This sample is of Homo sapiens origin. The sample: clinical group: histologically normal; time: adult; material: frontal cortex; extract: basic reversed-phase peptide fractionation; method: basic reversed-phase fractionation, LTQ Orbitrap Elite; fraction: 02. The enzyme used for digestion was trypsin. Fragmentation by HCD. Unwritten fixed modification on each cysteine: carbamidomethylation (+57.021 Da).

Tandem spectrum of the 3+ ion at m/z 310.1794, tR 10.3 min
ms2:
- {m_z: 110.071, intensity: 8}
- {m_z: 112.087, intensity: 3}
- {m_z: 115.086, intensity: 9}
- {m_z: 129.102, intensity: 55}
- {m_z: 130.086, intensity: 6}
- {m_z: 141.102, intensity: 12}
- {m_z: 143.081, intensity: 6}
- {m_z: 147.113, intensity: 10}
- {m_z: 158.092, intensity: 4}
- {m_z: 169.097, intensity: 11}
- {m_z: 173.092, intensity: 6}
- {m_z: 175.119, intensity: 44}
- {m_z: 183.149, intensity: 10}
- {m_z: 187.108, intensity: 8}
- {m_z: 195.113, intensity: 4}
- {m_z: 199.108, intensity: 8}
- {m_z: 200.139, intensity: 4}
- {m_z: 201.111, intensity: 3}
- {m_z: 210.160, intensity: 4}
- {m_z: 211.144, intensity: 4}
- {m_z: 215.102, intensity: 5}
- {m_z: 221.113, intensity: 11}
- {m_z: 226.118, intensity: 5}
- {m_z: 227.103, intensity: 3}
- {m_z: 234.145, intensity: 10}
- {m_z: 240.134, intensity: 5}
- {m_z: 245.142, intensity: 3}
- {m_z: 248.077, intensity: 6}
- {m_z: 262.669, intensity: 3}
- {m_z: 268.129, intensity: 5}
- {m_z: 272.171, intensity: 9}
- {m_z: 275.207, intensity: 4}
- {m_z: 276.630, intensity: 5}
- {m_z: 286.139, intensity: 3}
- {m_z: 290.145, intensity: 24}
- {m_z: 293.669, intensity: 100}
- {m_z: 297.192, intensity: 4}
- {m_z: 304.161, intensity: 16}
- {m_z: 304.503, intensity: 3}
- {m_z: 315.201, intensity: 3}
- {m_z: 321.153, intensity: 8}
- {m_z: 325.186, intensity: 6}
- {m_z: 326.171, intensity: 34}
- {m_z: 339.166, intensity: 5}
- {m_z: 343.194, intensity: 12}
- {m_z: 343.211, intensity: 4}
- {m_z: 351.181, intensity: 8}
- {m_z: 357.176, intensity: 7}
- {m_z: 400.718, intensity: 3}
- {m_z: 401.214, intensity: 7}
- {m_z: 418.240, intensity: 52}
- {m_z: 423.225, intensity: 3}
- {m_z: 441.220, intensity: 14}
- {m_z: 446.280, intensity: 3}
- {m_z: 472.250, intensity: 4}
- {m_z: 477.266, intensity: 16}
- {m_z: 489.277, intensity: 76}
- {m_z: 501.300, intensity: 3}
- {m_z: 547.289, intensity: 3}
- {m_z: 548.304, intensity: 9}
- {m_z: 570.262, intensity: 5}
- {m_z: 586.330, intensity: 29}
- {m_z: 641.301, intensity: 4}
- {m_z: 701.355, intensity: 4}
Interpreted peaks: 175.119 (y1 +R) | 290.145 (y2 +D) | 418.240 (y3 +K) | 489.277 (y4 +A) | 245.142 (y4²⁺) | 586.330 (y5 +P) | 293.669 (y5²⁺) | 701.355 (y6 +D) | 351.181 (y6²⁺) | 400.718 (y7²⁺ +V) | 343.194 (b3 +KVD) | 158.092 (y1-NH3) | 401.214 (y3-NH3) | 201.111 (y3-NH3²⁺) | 472.250 (y4-NH3) | 210.160 (b2-H2O) | 211.144 (b2-NH3) | 325.186 (b3-H2O) | 326.171 (b3-NH3) | 423.225 (b4-NH3) | 315.201 (a3) | 304.503 (parent-NH3³⁺) | 141.102 (PA-CO internal) | 169.097 (PA internal) | 187.108 (VD-CO internal) | 200.139 (AK internal) | 215.102 (VD internal) | 297.192 (PAK internal) | 112.087 (imm(R-NH3))
Candidates, best first:
#1 KVDPAKDR (prob. 0.99)
PTMs: none
Chemical formula: C39H69N13O13
Precursor mass error: +2.8 ppm
Matched intensity: 62%
Backbone bonds with an ion: 7 of 7
Protein: Growth arrest-specific protein 7 (GAS7, O60861)
Organism: Homo sapiens
Neutral mass: 927.516 Da
Order not fixed by the main ion series: none